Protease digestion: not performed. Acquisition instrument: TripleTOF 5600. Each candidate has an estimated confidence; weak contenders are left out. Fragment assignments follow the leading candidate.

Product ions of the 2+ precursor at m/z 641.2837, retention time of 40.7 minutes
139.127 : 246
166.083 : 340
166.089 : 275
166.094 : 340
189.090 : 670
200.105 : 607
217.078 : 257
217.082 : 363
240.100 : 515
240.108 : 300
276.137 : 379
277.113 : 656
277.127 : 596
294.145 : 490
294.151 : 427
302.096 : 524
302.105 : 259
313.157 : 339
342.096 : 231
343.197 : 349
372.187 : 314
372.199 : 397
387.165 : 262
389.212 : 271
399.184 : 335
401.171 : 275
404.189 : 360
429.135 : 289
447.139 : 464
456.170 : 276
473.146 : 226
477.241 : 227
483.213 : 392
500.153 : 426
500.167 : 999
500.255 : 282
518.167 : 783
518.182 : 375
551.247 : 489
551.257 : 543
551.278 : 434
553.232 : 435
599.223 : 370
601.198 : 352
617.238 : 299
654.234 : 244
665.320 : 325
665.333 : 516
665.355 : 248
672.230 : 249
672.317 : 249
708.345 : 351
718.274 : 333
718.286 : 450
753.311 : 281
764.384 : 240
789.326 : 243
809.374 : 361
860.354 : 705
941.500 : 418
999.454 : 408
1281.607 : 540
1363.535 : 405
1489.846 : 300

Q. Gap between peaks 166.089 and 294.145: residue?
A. The spacing of 128.056 matches glutamine (Q), whose residue mass is 128.059.

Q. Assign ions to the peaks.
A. 166.089 y1 | 189.090 a2 | 217.082 b2 | 277.113 y2-NH3 | 294.145 y2 | 302.096 int(DDA) | 343.197 int(AVTA) | 372.187 int(TAAQ) | 404.189 y3-H2O | 447.139 b4 | 500.167 b5-H2O | 518.167 b5 | 599.223 b6-H2O | 617.238 b6 | 665.320 y6 | 718.286 b7 | 764.384 y7 | 789.326 b8 | 860.354 b9

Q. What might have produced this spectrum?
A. SEDDAVTAAQQF
Match probability: 0.99

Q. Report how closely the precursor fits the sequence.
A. Theory gives m/z 641.2833; the error is then +0.6 ppm.